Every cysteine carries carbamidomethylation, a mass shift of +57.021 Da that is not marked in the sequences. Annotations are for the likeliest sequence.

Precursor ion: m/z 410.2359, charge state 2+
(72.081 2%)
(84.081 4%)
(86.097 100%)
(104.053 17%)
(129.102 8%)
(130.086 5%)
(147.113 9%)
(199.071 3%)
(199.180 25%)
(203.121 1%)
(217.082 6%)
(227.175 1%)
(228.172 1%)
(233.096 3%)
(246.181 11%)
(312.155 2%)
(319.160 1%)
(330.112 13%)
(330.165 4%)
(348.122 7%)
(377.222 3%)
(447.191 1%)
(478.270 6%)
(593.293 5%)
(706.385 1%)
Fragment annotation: y1 +K at 147.11, y2 +V at 246.18, y3 +M at 377.22, y4 +T at 478.27, y5 +D at 593.29, y6 +I at 706.39, b2 +LI at 227.18, y1-H2O at 129.10, y1-NH3 at 130.09, y2-H2O at 228.17, a2 at 199.18, int(DT-H2O) at 199.07, int(DT) at 217.08, int(TM) at 233.10, int(IDT-H2O) at 312.16, int(DTM-H2O) at 330.11, int(IDT) at 330.17, int(DTM) at 348.12, int(DTMV) at 447.19, V immonium at 72.08, K-NH3 immonium at 84.08, L/I immonium at 86.10, M immonium at 104.05
Candidate: LIDTMVK
Confidence in the match: secure
Other candidates: nothing close
Modifications: none
Molecular formula: C36H66N8O11S
Precursor error: +0.1 ppm
Share of listed intensity explained: 99%
Cleavages seen: 6 of 6
Observed mass: 818.457 Da

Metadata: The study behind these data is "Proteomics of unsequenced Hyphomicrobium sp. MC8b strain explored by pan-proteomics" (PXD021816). Material from Hyphomicrobium sp. MC8b was analysed. Sample conditions: strain: MC8b; material: cells; medium: mineral minimal medium; time: exponential phase; genome: PRJEB40967. The proteins underwent trypsin digestion. The mass spectrometer used for acquisition was Q Exactive HF.